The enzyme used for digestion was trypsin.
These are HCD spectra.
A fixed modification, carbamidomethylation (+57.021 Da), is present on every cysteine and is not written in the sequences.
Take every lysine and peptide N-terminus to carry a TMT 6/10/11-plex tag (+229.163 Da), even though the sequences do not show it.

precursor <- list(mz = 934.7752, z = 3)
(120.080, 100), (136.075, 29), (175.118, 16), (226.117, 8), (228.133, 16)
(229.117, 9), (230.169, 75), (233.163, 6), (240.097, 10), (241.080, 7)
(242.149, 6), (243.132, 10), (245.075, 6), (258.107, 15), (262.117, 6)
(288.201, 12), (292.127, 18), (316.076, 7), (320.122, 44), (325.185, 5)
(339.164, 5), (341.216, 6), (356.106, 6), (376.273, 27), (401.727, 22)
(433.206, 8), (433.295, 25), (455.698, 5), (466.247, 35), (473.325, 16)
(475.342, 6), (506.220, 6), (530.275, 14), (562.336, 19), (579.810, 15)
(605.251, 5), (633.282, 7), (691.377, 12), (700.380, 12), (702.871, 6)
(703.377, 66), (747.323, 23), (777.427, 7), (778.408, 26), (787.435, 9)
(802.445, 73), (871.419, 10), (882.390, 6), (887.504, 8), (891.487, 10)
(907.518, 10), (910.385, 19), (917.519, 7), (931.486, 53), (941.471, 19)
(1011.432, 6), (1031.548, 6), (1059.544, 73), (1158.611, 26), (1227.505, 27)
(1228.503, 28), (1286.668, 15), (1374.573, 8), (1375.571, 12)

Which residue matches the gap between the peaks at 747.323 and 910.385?
Observed 163.062, residue mass 163.063, matched to tyrosine (Y).

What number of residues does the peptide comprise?
Residues: 19.

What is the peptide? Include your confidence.
CNENYTTDFIFNLYSEEGK, probability 99%

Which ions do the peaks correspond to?
120.08 is Imm-F; 136.08 is Imm-Y; 230.17 is tag ion; 376.27 is y1; 433.30 is y2; 562.34 is y3; 633.28 is b3; 691.38 is y4; 747.32 is b4; 778.41 is y5; 882.39 is a5; 910.39 is b5; 941.47 is y6; 1011.43 is b6; 1227.51 is b8; 1228.50 is b8 13C; 1374.57 is b9; 1375.57 is b9 13C

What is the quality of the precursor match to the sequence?
Calc. m/z 934.7826, error -7.9 ppm.